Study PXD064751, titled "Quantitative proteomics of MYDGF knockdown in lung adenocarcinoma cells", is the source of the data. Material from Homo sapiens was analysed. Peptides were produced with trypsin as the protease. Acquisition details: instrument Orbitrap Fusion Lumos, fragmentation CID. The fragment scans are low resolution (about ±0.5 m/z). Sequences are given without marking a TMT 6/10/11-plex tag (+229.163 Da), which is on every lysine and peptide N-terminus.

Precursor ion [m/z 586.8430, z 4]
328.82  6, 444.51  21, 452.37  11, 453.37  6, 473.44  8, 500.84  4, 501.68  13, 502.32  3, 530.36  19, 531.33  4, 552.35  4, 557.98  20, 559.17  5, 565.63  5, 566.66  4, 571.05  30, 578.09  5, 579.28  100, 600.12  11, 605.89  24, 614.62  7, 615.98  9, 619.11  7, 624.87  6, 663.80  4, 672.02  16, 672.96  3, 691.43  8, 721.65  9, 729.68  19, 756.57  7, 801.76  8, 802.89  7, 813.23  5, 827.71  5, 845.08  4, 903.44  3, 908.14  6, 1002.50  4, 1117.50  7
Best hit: NISM[Oxidation]PDVDLNLKGPK, 90%
Mods: oxidation on M4; Elemental formula: C95[13C]12H181N22[15N]3O30S; Calculated mass: 2343.3441 Da; Matched intensity: 43%; Source protein: Neuroblast differentiation-associated protein AHNAK (AHNAK, Q09666); Protein's organism: Homo sapiens; Measured neutral mass: 2343.343 Da; Order taken from the database: N1-M4, P5-D6, P14-K15
Assigned peaks: 444.51 y4(2+); 452.37 b6(2+); 473.44 y2; 500.84 y5(2+); 501.68 b7(2+); 530.36 y3; 531.33 y3 iso1; 557.98 y6(2+); 614.62 y7(2+); 615.98 b9(2+); 672.02 y8(2+); 691.43 b4; 721.65 y9(2+); 729.68 b11(2+); 827.71 y11(2+); 903.44 b6; 908.14 b12(2+); 1002.50 b7; 1117.50 b8